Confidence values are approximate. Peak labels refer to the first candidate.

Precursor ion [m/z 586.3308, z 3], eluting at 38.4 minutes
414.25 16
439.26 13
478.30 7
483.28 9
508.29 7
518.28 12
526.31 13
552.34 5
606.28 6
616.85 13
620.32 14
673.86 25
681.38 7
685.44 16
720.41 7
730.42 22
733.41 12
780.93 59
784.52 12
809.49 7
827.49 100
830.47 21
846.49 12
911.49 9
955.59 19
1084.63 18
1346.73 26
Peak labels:
414.25: y7++
439.26: internal-PLVE
478.30: y8++
518.28: y4
552.34: internal-PLVEL
673.86: y11++
780.93: y13++
809.49: y7-H2O
827.49: y7
830.47: y14++
955.59: y8
1084.63: y9
1346.73: y11
Leading candidate: PVTLDFEKPLVELEK
Estimated confidence: 99%
Mods: none | Elemental formula: C82H133N17O25 | Share of listed intensity explained: 67% | Bond coverage: 7 of 14 | Observed mass: 1755.971 Da | Residues the ladder does not order: T3-L4, D5-F6, P9-V11, E12-K15

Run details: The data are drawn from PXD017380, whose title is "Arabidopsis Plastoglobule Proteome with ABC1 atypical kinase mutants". The sample analysed here came from Arabidopsis thaliana. Sample conditions: strain: Col-0; time: 2.5 weeks growth; medium: soil, 16 hour photoperiod. Digestion enzyme: trypsin. Mass spectrometer: Q Exactive.